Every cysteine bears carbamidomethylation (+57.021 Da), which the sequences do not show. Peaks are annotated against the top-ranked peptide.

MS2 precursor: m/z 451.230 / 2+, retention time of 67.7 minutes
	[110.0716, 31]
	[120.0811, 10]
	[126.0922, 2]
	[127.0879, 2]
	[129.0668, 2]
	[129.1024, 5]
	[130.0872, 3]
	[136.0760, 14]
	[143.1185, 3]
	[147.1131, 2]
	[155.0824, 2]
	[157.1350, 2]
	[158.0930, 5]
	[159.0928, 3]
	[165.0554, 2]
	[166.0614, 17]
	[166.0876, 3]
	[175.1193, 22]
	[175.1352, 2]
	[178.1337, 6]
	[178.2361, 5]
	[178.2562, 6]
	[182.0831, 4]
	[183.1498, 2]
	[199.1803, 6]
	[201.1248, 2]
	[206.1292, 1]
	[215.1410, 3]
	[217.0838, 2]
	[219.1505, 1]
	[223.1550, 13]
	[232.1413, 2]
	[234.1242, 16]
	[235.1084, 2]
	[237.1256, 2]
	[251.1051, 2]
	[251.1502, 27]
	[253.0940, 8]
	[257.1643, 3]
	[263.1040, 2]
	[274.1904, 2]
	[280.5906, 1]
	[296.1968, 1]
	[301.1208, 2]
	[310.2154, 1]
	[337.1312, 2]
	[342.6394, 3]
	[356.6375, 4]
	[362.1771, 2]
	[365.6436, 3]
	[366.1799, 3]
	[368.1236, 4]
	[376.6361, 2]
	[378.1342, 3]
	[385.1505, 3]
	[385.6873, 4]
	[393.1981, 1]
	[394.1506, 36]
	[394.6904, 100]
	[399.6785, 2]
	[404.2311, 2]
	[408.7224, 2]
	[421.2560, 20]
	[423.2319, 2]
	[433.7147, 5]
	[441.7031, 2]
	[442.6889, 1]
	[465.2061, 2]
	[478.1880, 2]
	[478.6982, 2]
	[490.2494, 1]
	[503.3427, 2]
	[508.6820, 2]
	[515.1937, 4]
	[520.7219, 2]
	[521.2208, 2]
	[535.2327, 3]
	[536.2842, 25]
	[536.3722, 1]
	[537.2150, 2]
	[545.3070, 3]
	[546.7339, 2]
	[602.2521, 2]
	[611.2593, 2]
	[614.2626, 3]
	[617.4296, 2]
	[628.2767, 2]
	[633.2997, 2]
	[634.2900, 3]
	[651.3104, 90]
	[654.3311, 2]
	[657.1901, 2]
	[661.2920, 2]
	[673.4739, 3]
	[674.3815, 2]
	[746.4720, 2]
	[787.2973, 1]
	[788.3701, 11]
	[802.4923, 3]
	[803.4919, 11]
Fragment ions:
mz,ion
175.12,y1+ +R
274.19,y2+ +V
421.26,y3+ +F
536.28,y4+ +D
651.31,y5+ +D
788.37,y6+ +H
394.69,y6++
251.15,b2+ +LH
366.18,b3+ +D
628.28,b5+ +DF
158.09,y1-NH3+
257.16,y2-NH3+
404.23,y3-NH3+
633.30,y5-H2O+
634.29,y5-NH3+
385.69,y6-H2O++
223.16,a2+
235.11,DF-CO internal
253.09,HD internal
263.10,DF internal
368.12,HDD internal
515.19,HDDF internal
110.07,imm(H)
120.08,imm(F)
Call: LHDDFVR (0.99)
Chemical formula: C40H60N12O12
Explained intensity: 60%
Bonds covered: 6 of 6
Termini: one end was not made by the enzyme
Order not fixed by the main ion series: none

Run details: This one is from Moorella thermoacetica ATCC 39073. Sample conditions: strain: ATCC 39073. The digesting enzyme was trypsin. The peptide ions were fragmented by HCD; the mass spectrometer was Orbitrap Fusion Lumos.